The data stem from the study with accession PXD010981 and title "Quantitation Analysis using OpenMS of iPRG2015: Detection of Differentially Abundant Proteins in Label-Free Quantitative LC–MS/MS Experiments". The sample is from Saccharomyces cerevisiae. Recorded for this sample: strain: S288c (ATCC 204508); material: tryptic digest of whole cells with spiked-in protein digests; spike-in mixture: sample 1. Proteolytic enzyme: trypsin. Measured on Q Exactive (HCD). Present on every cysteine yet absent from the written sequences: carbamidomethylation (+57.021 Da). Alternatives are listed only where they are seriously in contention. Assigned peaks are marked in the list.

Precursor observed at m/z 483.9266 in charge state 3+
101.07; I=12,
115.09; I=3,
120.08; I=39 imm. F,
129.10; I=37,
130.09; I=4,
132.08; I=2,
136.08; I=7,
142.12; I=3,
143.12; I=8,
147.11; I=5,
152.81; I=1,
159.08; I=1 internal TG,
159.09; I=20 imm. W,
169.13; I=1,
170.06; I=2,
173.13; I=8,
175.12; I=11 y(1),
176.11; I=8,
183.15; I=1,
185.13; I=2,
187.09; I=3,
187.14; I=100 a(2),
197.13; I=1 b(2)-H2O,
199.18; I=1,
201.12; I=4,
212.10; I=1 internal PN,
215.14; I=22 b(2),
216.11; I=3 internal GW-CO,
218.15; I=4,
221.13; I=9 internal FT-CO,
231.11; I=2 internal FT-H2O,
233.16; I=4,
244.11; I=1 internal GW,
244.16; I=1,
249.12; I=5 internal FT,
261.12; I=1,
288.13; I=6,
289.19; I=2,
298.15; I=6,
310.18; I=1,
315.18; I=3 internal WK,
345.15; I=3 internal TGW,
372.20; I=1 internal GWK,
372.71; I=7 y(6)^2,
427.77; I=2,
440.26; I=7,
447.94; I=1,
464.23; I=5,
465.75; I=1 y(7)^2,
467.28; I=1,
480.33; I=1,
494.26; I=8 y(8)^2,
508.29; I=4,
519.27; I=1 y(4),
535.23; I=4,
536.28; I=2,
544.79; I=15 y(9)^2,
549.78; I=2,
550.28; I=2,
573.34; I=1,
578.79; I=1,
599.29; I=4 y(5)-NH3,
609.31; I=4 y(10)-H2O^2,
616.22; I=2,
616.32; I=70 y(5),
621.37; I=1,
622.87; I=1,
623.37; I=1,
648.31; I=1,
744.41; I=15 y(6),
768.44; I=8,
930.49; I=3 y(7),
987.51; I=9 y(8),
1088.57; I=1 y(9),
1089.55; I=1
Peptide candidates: {"TLFTGWKPNMVR": "confident, 99%"}
Calculated monoisotopic mass: 1448.7598 Da | Precursor error: -1.3 ppm | Bonds covered: 8 of 11 | Protein: Mitochondrial dicarboxylate transporter (DIC1, Q06143) | Residues: 166-177 | Species: Saccharomyces cerevisiae | Observed mass: 1448.758 Da